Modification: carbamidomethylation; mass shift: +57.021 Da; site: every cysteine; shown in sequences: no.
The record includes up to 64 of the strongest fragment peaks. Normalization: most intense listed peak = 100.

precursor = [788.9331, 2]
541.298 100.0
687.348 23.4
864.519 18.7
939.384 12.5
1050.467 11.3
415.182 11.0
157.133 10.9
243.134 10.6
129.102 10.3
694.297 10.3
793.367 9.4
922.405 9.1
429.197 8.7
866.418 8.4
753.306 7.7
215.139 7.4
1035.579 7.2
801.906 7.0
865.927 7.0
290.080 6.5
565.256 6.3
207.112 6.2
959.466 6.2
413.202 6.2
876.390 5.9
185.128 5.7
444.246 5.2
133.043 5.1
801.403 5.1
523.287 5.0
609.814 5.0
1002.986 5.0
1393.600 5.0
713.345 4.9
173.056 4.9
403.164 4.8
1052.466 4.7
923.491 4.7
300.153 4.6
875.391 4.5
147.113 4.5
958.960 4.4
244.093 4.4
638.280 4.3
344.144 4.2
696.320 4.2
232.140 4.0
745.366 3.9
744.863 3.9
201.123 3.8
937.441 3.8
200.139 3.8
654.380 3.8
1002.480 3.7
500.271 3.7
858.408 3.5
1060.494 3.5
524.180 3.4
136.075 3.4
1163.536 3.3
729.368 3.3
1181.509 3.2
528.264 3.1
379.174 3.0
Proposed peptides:
* LEEGGNLAYKIQ(+0.98)LK [about even, 45%]
Measured neutral mass: 1575.852 Da
Assignments:
| m/z | ion |
|---|---|
| 129.102 | y_1-H2O |
| 136.075 | imm(Y) |
| 147.113 | y_1 |
| 215.139 | a_2 |
| 243.134 | b_2 |
| 429.197 | b_4 |
| 696.320 | b_7-NH3 |
| 713.345 | b_7 |
| 864.519 | y_7 |

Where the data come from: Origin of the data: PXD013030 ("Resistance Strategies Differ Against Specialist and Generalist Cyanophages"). Recorded for this sample: organism: Synechococcus; treatment: cyanophage infection. The peptides result from digestion with trypsin. Acquisition details: instrument Q Exactive, fragmentation HCD.